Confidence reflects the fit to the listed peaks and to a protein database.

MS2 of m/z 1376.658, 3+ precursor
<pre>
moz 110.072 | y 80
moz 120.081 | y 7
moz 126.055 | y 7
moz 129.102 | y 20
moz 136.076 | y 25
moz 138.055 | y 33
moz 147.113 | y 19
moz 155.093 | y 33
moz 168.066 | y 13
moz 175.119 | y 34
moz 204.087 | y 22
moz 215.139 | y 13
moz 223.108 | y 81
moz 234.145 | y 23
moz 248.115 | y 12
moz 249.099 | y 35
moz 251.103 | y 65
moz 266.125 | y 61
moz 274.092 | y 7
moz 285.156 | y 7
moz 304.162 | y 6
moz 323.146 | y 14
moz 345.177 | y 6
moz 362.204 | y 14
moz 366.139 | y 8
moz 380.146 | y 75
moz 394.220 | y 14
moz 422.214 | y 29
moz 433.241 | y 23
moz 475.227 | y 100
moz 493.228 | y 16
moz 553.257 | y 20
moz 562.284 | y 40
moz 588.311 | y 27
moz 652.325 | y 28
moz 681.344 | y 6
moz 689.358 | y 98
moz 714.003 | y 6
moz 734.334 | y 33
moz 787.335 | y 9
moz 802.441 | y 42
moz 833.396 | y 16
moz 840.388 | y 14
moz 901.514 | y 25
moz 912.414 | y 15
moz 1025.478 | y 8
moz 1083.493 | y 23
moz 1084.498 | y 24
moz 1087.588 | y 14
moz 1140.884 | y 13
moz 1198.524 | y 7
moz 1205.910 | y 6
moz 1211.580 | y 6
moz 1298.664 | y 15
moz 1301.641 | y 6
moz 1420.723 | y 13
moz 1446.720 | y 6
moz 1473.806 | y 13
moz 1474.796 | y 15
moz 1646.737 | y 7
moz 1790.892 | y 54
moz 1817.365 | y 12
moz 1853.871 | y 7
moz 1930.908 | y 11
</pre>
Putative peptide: YVALDFEQEMVRAAASSSPERSYELPDGQVITIGNER (0.90)
Formula: C178H279N49O62S; Protein match: Beta-actin-like protein 2 (ACTBL2, Q562R1); Position in protein: 219-255; Precursor neutral mass: 4126.952 Da; Order taken from the database: Y1-D5, F6-R21, S22-L25, P26-Q29, G34-N35
Peak labels: {"120.081": "Imm-F", "136.076": "Imm-Y", "175.119": "y1+", "285.156": "internal-GQV", "304.162": "y2+", "380.146": "internal-SYE", "475.227": "y4+", "493.228": "internal-SYEL", "562.284": "b5+", "588.311": "y5+", "689.358": "y6+", "802.441": "y7+", "901.514": "y8+", "1298.664": "y12+", "1790.892": "y16+"}

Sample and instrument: The sample is from Homo sapiens. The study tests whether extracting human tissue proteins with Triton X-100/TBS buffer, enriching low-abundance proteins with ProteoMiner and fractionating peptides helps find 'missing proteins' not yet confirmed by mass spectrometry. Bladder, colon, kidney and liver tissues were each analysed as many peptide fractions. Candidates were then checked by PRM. These are HCD spectra.